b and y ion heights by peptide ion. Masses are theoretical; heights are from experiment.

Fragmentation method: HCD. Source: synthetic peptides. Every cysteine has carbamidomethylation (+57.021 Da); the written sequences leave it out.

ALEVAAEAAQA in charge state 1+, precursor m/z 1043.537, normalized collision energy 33
185.128 380 b2+
218.114 260 y2+
289.151 110 y3+
314.171 999 b3+
360.188 200 y4+
413.239 539 b4+
484.277 649 b5+
489.230 80 y5+
555.314 669 b6+
560.267 80 y6+
684.356 749 b7+
755.393 629 b8+
826.430 220 b9+
954.489 190 b10+

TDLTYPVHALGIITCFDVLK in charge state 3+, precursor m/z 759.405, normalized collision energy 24
147.113 63 y1+
217.082 704 b2+
260.197 63 y2+
330.166 305 b3+
359.265 53 y3+
391.199 11 y6++
431.214 263 b4+
441.723 126 y7++
464.232 11 b8++
474.292 42 y4+
498.265 158 y8++
499.751 32 b9++
554.807 11 y9++
556.293 21 b10++
584.803 74 b11++
594.277 74 b5+
621.361 84 y5+
641.346 95 b12++
697.888 32 b13++
743.908 147 y13++
748.411 32 b14++
781.391 263 y6+
793.442 32 y14++
841.969 915 y15++
882.439 704 y7+
923.500 967 y16++
974.024 999 y17++
995.523 400 y8+
998.494 32 b9+
1030.566 694 y18++
1088.080 105 y19++
1108.607 53 y9+
1111.578 53 b10+
1165.629 263 y10+
1168.600 158 b11+
1278.713 95 y11+
1281.684 231 b12+
1349.750 63 y12+
1394.768 42 b13+
1486.809 32 y13+

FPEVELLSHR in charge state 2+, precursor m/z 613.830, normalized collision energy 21
175.119 90 y1+
245.128 150 b2+
312.178 60 y2+
374.171 150 b3+
399.210 200 y3+
473.239 120 b4+
491.769 190 y8++
512.294 110 y4+
540.296 999 y9++
602.282 100 b5+
625.378 140 y5+
715.366 60 b6+
754.421 240 y6+
828.450 70 b7+
853.489 140 y7+
982.532 180 y8+
1052.541 30 b9+
1079.584 20 y9+

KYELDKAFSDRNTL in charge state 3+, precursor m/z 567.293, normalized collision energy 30
132.102 658 y1+
233.150 49 y2+
292.166 49 b2+
421.208 49 b3+
424.729 146 b7++
498.263 49 b8++
503.294 98 y4+
526.280 122 y9++
534.292 73 b4+
583.794 73 y10++
618.321 146 y5+
640.336 146 y11++
649.319 219 b5+
704.857 414 y12++
705.353 999 y6+
734.365 73 b12++
777.414 219 b6+
786.389 731 y13++
848.451 98 b7+
852.421 560 y7+
923.458 341 y8+
1166.580 49 y10+

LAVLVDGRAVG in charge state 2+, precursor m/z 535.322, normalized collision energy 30
185.128 629 b2+
284.197 729 b3+
337.185 50 y7++
393.727 30 y8++
397.281 200 b4+
402.246 10 y4+
443.261 20 y9++
459.267 250 y5+
496.349 20 b5+
574.294 869 y6+
673.363 999 y7+
786.447 589 y8+
885.515 210 y9+
895.536 20 b9+
956.552 70 y10+

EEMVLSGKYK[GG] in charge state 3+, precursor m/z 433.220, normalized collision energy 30
259.092 260 b2+
261.156 160 y1+
276.661 60 y3++
348.687 70 y5++
390.133 180 b3+
405.229 40 y6++
424.219 330 y2+
489.201 60 b4+
552.314 340 y3+
609.336 420 y4+
696.367 999 y5+
809.452 330 y6+
908.520 50 y7+

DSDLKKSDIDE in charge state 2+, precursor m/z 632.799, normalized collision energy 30
148.060 240 y1+
203.066 160 b2+
263.087 500 y2+
318.093 400 b3+
376.171 50 y3+
431.177 100 b4+
445.217 150 b8++
474.256 250 y8++
501.759 300 b9++
531.769 130 y9++
559.272 999 b5+
575.285 410 y10++
687.367 170 b6+
706.325 180 y6+
774.399 80 b7+
834.420 270 y7+
889.426 190 b8+
947.504 120 y8+
1002.510 190 b9+
1062.531 50 y9+
1117.537 30 b10+

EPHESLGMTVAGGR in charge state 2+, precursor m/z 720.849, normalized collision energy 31
175.119 50 y1+
227.103 20 b2+
289.162 80 y3+
360.199 130 y4+
364.162 140 b3+
459.267 70 y5+
493.204 30 b4+
560.315 130 y6+
580.236 40 b5+
607.801 909 y12++
656.327 170 y13++
691.356 110 y7+
748.377 629 y8+
861.461 310 y9+
948.493 999 y10+
1077.536 649 y11+
1214.595 190 y12+

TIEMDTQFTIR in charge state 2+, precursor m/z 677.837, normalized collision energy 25
175.119 60 y1+
215.139 390 b2+
288.203 50 y2+
344.182 220 b3+
389.251 90 y3+
475.222 20 b4+
506.250 20 y8++
536.319 150 y4+
570.771 60 y9++
590.249 20 b5+
664.378 80 y5+
765.425 120 y6+
880.452 270 y7+
1011.493 390 y8+
1140.535 999 y9+

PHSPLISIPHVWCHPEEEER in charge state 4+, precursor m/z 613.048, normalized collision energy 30
175.119 70 y1+
235.119 999 b2+
304.162 110 y2+
322.151 120 b3+
394.675 360 y6++
503.218 80 y11+++
532.288 70 b5+
535.569 480 y12+++
540.303 30 b10++
562.247 90 y4+
636.259 40 y9++
685.793 240 y10++
691.289 90 y5+
710.014 120 y17+++
732.404 150 b7+
739.025 90 y18+++
754.323 170 y11++
788.342 310 y6+
802.849 959 y12++
831.422 30 b14++
845.488 80 b8+
902.907 200 y14++
925.401 60 y7+
959.449 150 y15++
1085.432 70 y8+
1271.511 130 y9+
1370.579 30 y10+

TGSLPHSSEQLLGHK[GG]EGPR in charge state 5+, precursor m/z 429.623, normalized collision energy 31
159.076 280 b2+
175.119 130 y1+
246.108 90 b3+
272.172 60 y2+
329.193 310 y3+
336.518 40 y8+++
359.193 30 b4+
419.220 819 y6++
447.731 999 y7++
448.709 170 b9++
458.236 310 y4+
504.273 949 y8++
512.738 50 b10++
560.815 260 y9++
563.620 100 y14+++
595.971 60 y15+++
680.336 50 b7+
700.374 539 y5+
767.368 70 b8+
776.397 140 y13++
837.433 130 y6+
844.927 40 y14++
894.454 240 y7+
896.411 190 b9+
1007.538 50 y8+
1024.469 80 b10+